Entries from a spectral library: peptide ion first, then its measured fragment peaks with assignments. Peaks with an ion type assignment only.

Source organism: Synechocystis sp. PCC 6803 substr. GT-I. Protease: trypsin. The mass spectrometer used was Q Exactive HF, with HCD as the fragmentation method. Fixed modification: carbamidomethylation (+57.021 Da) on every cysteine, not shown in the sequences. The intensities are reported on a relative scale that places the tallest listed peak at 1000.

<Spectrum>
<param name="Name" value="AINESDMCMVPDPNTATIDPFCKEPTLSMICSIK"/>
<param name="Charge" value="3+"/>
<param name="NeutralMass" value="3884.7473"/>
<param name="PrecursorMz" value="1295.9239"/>
<moz>292.078 299.171 331.124 428.213 446.151 507.259 596.268 612.261 620.343 630.272 744.288 751.385 761.312 838.416 904.323 905.948 921.345 963.462 1035.362 1052.384 1070.529 1106.044 1134.431 1149.600 1151.453 1156.567 1253.113 1262.119 1278.644 1319.635 1359.153 1359.652 1368.159 1406.739 1417.692 1483.214 1563.229 1566.769 1628.747 1686.260 1810.891 1925.918 2039.002 2140.053</moz>
<RelativeIntensity>34 69 40 55 71 97 47 44 39 98 39 29 77 74 55 125 93 45 47 98 42 28 55 214 109 31 35 596 71 33 52 103 1000 31 167 83 88 32 35 27 449 121 30 35</RelativeIntensity>
<ann>"internal MC" "b3" "internal NES" "b4" "internal NESD" "y4" "internal PDPNTA" "b6-H2O" "y5" "b6" "b7-NH3" "y6" "b7" "y7" "b8-NH3" "y15^2" "b8" "y16^2" "b9-NH3" "b9" "y18^2" "y19^2" "b10-NH3" "y10" "b10" "y20^2" "y22-H2O^2" "y22^2" "y11" "y23^2" "y24-H2O^2" "y24-NH3^2" "y24^2" "y12" "y25^2" "y26^2" "y27^2" "y13" "y28^2" "y29^2" "y15" "y16" "y17" "y18"</ann>
</Spectrum>
Match confidence: very high, 99%

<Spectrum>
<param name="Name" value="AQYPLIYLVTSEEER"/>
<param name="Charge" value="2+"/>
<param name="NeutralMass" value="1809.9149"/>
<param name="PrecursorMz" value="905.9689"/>
<moz>136.076 175.119 183.077 183.149 200.103 211.144 304.162 324.228 346.142 363.166 374.208 487.292 573.303 600.375 649.277 686.387 724.887 750.327 806.416 849.392 962.479 1125.543 1238.627 1351.713 1448.765 1611.828</moz>
<RelativeIntensity>105 85 219 287 1000 431 58 168 52 196 127 156 45 73 91 82 115 332 117 341 350 983 366 142 985 183</RelativeIntensity>
<ann>"Y immonium" "y1" "b2-NH3" "internal PL-CO" "b2" "internal PL" "y2" "internal PLI" "b3-NH3" "b3" "internal YPL" "internal YPLI" "b5" "internal PLIYL" "y5" "b6" "y12^2" "y6" "y13^2" "y7" "y8" "y9" "y10" "y11" "y12" "y13"</ann>
</Spectrum>
Match confidence: very high, 99%

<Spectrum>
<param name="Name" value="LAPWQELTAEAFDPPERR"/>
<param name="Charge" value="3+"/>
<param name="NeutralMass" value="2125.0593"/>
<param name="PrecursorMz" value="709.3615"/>
<moz>157.134 159.092 166.114 175.119 185.128 256.145 284.139 327.688 412.197 480.257 541.239 637.341 644.819 647.987 654.369 701.365 765.881 821.397 829.911 922.950 971.476</moz>
<RelativeIntensity>109 81 60 159 86 258 297 1000 119 60 59 53 73 422 888 362 223 141 430 197 175</RelativeIntensity>
<ann>"a2" "W immonium" "y2^2" "y1" "b2" "internal PW-CO" "internal PW" "y5^2" "internal PWQ" "internal PPER" "internal PWQE" "y5-NH3" "y11^2" "y16^3" "y5" "y12^2" "y13^2" "y14-NH3^2" "y14^2" "y15^2" "y16^2"</ann>
</Spectrum>
Match confidence: very high, 99%

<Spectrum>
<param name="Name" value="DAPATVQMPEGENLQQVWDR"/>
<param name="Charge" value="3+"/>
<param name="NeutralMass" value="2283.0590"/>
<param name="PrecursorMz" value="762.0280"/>
<moz>159.077 169.097 175.119 187.071 199.108 227.103 228.135 252.134 270.145 284.124 290.146 329.181 355.161 369.213 407.203 413.167 438.199 456.209 476.225 497.272 527.209 537.267 555.277 575.294 628.313 640.294 683.336 685.341 686.329 703.353 727.341 735.852 796.368 801.373 814.381 831.411 944.496 1040.474 1058.538 1227.572 1244.602 1373.645 1453.672 1470.699</moz>
<RelativeIntensity>240 158 416 143 111 262 175 315 280 245 284 86 113 151 107 217 157 153 888 360 240 328 87 554 358 181 136 81 137 842 261 625 148 135 414 1000 262 115 289 89 353 96 113 458</RelativeIntensity>
<ann>"a2" "internal AP" "y1" "b2" "internal PE-CO" "internal PE" "internal VQ" "internal PAT-H2O" "internal PAT" "b3" "y2" "internal TVQ" "b4" "internal PATV" "y6-H2O^2" "internal PEGE" "b5-H2O" "b5" "y3" "internal PATVQ" "internal PEGEN" "b6-H2O" "b6" "y4" "internal PATVQM" "internal PEGENL" "b7" "y5-H2O" "y5-NH3" "y5" "y12-NH3^2" "y12^2" "b8-H2O" "y13^2" "b8" "y6" "y7" "b10" "y8" "y10-NH3" "y10" "y11" "b14" "y12"</ann>
</Spectrum>
Match confidence: very high, 99%